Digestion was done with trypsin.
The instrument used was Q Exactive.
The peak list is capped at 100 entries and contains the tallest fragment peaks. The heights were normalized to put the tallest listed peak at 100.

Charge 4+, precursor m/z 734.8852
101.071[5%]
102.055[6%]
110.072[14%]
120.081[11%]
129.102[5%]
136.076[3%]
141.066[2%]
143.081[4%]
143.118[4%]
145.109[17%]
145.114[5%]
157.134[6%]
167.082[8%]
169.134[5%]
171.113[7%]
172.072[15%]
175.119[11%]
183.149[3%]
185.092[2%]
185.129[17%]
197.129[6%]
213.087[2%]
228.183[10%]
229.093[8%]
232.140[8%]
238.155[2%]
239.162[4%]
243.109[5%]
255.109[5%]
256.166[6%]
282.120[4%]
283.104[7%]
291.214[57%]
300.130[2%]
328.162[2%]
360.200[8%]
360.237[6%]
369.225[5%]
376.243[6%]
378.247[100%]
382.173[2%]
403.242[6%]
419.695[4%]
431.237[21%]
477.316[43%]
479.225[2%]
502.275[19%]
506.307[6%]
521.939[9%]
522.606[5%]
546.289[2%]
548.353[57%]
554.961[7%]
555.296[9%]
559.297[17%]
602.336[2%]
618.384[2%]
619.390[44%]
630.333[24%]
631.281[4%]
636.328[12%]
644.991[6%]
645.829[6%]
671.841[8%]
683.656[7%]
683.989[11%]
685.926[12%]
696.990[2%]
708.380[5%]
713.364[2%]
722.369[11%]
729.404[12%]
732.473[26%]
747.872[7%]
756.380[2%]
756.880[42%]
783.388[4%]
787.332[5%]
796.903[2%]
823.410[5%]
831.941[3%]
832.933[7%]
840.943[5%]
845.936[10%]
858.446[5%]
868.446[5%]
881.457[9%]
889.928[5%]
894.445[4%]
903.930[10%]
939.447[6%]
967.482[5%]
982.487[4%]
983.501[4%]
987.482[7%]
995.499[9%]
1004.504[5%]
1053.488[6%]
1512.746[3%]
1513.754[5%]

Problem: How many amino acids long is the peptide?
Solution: Peptide length = 27 residues.

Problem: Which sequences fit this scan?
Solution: [iTRAQ4plex]-SQAAGAVEEQRATS[Phospho]PVANGGVLAAVSK[iTRAQ4plex], 0.90; else [iTRAQ4plex]-SQAAGAVEEQRAT[Phospho]SPVANGGVLAAVSK[iTRAQ4plex], 0.10
The site of the modification is ambiguous.

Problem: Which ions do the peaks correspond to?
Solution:
378.25 y2
291.21 y1
548.35 y4
619.39 y5
477.32 y3
756.88 b14-H3PO4^2
732.47 y6
630.33 b6
431.24 b3
502.28 b4
145.11 whole tag
559.30 b5
185.13 internal LA
172.07 internal NG
729.40 b7
636.33 b11^2
722.37 b13^2
903.93 b16^2
671.84 b12^2
229.09 internal NGG
232.14 b1
360.20 b2
171.11 internal AV
987.48 b9
939.45 b17^2
256.17 internal LAA
197.13 internal PV
360.24 y2-H2O
403.24 a3
157.13 internal LA-CO
102.06 imm. E
1053.49 b20^2
169.13 internal PV-CO
1004.50 b20-H3PO4^2
101.07 imm. Q
243.11 internal ANG
858.45 b8
143.08 internal AA
239.16 y3^2
143.12 internal AV-CO
1512.75 b14-H3PO4
602.34 a6
300.13 internal ANGG
328.16 internal QAAG
713.36 b13-H2O^2

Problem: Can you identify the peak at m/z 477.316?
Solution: For m/z 477.316, the assignment is y3: the last 3 residues (VSK), charge 1+.